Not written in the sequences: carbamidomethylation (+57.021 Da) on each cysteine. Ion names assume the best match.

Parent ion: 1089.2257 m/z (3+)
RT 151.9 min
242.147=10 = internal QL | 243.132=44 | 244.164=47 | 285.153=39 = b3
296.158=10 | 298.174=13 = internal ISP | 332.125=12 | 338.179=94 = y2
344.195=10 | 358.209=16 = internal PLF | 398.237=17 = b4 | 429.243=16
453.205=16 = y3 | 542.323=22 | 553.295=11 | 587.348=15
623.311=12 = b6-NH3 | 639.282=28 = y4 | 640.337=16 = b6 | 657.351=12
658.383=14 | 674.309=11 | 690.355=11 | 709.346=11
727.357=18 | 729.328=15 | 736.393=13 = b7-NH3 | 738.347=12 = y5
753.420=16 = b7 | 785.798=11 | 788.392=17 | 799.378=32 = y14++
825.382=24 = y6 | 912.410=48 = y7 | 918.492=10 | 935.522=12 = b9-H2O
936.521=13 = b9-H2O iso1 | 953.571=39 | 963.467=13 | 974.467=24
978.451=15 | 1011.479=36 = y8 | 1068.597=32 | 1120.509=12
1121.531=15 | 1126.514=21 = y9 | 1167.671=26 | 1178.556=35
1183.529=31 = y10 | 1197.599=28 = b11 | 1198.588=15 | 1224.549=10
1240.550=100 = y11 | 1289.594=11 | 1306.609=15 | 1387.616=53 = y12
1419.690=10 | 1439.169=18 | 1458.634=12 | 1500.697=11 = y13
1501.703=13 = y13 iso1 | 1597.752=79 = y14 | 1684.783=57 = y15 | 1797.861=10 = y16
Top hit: NVALNQLTVEDLSAISPLFGGDVSSVWDYR
Estimated confidence: strong, 90%
Mods: none
Elemental formula: C146H225N37O48
Calculated monoisotopic mass: 3264.6303 Da
Mass error: +7.7 ppm
Intensity explained: 58%
Bonds covered: 20 of 29
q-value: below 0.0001
Protein: Argininosuccinate lyase (ASL, A0A671W5Y1)
Location: 467-496
Measured neutral mass: 3264.655 Da

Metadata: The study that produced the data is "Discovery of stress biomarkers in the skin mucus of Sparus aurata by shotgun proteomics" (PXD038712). Species: Sparus aurata. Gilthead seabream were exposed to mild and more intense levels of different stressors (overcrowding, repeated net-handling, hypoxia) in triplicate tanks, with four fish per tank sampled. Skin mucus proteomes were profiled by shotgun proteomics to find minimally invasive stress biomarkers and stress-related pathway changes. Conditions of this sample: material: skin mucus; treatment: hypoxia. The enzyme used for digestion was trypsin. Instrument: Q Exactive.